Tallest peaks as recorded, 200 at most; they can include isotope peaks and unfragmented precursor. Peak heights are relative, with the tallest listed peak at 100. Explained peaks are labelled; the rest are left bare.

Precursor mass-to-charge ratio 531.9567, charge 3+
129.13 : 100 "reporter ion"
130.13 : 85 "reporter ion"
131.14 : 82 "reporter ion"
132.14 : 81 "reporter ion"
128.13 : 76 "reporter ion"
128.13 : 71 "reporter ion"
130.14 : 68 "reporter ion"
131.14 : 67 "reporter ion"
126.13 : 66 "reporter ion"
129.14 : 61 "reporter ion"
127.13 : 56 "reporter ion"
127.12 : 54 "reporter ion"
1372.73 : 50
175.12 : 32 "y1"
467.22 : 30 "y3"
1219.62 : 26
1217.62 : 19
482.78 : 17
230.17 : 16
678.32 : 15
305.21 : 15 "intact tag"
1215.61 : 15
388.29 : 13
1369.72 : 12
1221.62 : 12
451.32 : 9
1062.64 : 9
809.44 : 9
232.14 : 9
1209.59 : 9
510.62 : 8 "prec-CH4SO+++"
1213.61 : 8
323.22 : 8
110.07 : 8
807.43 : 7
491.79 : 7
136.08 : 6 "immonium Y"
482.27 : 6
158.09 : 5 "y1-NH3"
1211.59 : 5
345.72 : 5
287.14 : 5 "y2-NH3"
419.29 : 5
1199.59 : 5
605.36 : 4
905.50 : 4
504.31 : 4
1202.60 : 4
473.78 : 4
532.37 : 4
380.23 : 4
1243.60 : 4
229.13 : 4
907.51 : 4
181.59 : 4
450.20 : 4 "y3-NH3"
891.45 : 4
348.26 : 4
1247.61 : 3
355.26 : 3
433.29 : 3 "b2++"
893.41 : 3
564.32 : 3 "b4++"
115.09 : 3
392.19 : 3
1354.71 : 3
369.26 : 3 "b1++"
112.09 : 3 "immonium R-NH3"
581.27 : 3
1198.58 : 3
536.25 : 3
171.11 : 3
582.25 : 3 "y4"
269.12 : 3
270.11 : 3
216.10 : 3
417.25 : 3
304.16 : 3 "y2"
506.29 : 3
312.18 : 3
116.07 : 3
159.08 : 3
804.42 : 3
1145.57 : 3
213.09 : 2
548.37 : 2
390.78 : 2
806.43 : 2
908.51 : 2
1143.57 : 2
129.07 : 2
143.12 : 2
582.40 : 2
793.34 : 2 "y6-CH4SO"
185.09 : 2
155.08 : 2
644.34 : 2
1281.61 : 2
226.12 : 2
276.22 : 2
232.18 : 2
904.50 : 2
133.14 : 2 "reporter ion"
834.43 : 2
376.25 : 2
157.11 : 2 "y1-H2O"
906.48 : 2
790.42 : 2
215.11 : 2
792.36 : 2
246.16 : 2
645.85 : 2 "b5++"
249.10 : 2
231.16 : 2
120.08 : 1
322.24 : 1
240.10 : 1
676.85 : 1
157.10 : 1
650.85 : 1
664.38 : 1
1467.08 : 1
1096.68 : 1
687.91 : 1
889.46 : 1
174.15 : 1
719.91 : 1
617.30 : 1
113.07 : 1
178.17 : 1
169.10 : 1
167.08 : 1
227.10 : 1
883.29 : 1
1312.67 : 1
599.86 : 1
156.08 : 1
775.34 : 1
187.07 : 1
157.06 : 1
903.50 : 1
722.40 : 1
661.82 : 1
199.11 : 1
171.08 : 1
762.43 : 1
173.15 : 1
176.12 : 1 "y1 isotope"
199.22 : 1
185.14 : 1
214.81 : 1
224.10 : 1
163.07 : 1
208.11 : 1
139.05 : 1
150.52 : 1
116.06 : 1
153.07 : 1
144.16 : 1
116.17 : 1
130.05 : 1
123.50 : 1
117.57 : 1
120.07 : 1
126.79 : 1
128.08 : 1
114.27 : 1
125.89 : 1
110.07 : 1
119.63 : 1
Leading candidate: [TMTpro]-K[TMTpro]QM[Oxidation]DYER
Probability correct: 99%
Mods: a TMTpro tag on the N-terminus, a TMTpro tag on K1 and oxidation on M3
Theoretical neutral mass: 1592.8478 Da
Matched intensity: 66%
Backbone bonds with an ion: 6 of 6
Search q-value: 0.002
Protein: ATP-binding cassette sub-family F member 1 (Abcf1, Q6P542)
Position in protein: 255-261
Observed mass: 1592.848 Da
Residues whose order the peaks leave open: none

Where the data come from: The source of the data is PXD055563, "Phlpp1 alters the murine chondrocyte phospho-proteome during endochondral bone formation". The analysed material came from Mus musculus. The sample: material: chondrocytes; extract: total protein (unenriched); fraction: 04. The protease here was trypsin. The measurements were made on Orbitrap Fusion Lumos.